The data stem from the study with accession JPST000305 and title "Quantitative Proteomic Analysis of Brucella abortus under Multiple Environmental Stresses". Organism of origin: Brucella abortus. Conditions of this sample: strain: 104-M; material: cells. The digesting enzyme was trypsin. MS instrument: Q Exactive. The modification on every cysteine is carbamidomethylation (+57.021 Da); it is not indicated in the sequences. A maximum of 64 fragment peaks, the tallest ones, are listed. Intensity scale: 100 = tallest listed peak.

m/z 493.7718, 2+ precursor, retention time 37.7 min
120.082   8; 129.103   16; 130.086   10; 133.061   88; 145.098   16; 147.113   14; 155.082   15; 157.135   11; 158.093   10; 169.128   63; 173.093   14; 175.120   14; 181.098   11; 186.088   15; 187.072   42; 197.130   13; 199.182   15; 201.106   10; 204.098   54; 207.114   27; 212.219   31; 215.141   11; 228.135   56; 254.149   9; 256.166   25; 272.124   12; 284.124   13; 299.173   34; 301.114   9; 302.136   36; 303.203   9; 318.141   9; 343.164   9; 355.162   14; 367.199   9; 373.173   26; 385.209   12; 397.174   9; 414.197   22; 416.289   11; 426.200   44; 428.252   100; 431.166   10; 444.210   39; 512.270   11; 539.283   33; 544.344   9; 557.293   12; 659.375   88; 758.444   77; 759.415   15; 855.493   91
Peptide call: MPVDQLGVK - 99%
Elemental formula: C43H75N11O13S
Error: +2.4 ppm
Intensity explained: 37%
Backbone bonds with an ion: 7 of 8
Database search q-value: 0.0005
Residues whose order the peaks leave open: G7-V8
Fragment annotation:
120.082   8 unknown; 129.103   16 y(1)-18; 130.086   10 y(1)-17; 133.061   88 unknown; 145.098   16 unknown; 147.113   14 y(1); 155.082   15 unknown; 157.135   11 unknown; 158.093   10 unknown; 169.128   63 unknown; 173.093   14 unknown; 175.120   14 unknown; 181.098   11 unknown; 186.088   15 unknown; 187.072   42 unknown; 197.130   13 unknown; 199.182   15 unknown; 201.106   10 a(2); 204.098   54 unknown; 207.114   27 unknown; 212.219   31 unknown; 215.141   11 unknown; 228.135   56 unknown; 254.149   9 unknown; 256.166   25 unknown; 272.124   12 unknown; 284.124   13 unknown; 299.173   34 int(QLG); 301.114   9 unknown; 302.136   36 unknown; 303.203   9 y(3); 318.141   9 unknown; 343.164   9 int(VDQ); 355.162   14 unknown; 367.199   9 unknown; 373.173   26 unknown; 385.209   12 unknown; 397.174   9 unknown; 414.197   22 int(DQLG); 416.289   11 y(4); 426.200   44 unknown; 428.252   100 y(8)(2+); 431.166   10 unknown; 444.210   39 unknown; 512.270   11 unknown; 539.283   33 unknown; 544.344   9 y(5); 557.293   12 unknown; 659.375   88 y(6); 758.444   77 y(7); 759.415   15 unknown; 855.493   91 y(8)